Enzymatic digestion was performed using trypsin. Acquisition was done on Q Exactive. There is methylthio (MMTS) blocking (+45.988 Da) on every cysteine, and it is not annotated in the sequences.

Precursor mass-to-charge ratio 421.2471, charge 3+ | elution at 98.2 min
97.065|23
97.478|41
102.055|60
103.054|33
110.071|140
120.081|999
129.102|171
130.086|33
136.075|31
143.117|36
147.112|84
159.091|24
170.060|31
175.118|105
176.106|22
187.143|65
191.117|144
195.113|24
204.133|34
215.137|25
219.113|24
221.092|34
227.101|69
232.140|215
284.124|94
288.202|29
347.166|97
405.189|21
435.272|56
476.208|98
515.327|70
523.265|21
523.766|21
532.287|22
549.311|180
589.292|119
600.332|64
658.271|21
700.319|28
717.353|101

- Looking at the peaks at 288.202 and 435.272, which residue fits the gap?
  It works out to 147.070, which fits phenylalanine (F) (residue mass 147.068).

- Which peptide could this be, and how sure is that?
  KQIETINFLR (prob. 99%)

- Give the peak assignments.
  102.055 immonium E | 120.081 immonium F | 175.118 y1 | 187.143 int(TI-CO) | 215.137 int(TI) | 288.202 y2 | 435.272 y3 | 532.287 y4-NH3 | 549.311 y4 | 600.332 b5

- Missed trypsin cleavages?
  The enzyme failed to cut after K1, giving a count of 1.